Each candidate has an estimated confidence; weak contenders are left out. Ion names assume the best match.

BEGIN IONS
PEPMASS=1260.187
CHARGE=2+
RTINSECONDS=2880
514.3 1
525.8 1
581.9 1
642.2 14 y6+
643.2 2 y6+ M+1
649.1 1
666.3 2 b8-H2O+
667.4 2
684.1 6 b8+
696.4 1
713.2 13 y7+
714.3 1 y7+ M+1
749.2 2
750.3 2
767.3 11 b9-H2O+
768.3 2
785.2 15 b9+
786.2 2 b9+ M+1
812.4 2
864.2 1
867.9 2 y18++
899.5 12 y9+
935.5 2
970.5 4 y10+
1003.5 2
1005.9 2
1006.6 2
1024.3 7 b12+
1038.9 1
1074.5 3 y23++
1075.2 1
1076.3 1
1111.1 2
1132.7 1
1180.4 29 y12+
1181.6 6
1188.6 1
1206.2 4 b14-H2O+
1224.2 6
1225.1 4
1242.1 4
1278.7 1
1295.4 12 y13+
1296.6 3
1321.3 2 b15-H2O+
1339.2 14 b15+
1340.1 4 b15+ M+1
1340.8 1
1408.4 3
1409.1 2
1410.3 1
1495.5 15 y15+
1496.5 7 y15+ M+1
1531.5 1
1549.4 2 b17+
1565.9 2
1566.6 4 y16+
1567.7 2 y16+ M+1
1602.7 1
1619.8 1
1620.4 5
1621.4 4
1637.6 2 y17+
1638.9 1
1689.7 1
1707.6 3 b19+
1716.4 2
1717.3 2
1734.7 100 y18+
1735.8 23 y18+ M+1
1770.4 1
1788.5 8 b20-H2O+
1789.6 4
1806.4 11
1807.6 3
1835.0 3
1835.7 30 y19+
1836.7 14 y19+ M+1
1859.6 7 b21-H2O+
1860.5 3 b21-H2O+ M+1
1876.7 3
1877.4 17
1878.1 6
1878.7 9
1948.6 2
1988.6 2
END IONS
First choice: AGQDAAGLTPAASLDPLASVAPDLVAK
Chance of being right: 90%
Modifications: none; Molecular formula: C110H183N29O38; Share of listed intensity explained: 72%; Bonds covered: 13 of 26; Precursor neutral mass: 2518.359 Da; Order taken from the database: A1-D4, A5-L8, S13-L14, P16-L17, P22-K27

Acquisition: The origin of the sample is Akkermansia muciniphila ATCC BAA-835. The study asks whether Akkermansia muciniphila can grow on human milk and degrade human milk oligosaccharides using its mucin-degrading enzymes. Label-free proteomics compared cells grown in basal medium with purified mucin (15 h) against cells grown with 10% human milk (48 h), with 4 biological replicates each and each gel lane cut into three slices. Conditions of this sample: strain: Muc T (ATCC BAA-835); material: cells; genotype: wild type; medium: basal medium with 0.5% purified mucin; time: 15 h. The digesting enzyme was trypsin. Fragmentation by CID; spectra measured on LTQ Orbitrap. Low-resolution MS/MS; allow 0.5 m/z on fragment masses.